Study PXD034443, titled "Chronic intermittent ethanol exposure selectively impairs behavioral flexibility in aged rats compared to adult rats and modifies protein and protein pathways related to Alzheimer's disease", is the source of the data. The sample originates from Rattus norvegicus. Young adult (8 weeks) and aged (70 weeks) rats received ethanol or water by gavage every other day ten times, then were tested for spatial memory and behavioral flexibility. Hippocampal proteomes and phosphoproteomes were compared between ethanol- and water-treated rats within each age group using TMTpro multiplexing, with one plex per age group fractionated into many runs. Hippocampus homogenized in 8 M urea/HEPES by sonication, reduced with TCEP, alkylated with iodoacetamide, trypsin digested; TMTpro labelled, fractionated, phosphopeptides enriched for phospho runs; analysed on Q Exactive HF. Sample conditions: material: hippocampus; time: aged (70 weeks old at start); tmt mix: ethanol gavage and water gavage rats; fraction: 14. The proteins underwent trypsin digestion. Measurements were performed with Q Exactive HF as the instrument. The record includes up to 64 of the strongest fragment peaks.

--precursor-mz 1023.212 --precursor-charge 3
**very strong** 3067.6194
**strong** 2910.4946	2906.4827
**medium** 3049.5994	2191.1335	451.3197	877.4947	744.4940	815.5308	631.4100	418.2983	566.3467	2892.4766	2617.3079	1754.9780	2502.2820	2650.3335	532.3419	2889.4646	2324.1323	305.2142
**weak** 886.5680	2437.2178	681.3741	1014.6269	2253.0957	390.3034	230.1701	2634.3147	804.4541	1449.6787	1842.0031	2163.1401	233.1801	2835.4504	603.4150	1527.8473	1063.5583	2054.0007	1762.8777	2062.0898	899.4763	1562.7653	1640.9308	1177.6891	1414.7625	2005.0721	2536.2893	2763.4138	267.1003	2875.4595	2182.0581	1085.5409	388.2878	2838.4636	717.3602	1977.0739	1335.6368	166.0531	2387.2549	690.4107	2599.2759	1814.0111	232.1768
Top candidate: not identified
Measured neutral mass: 3066.614 Da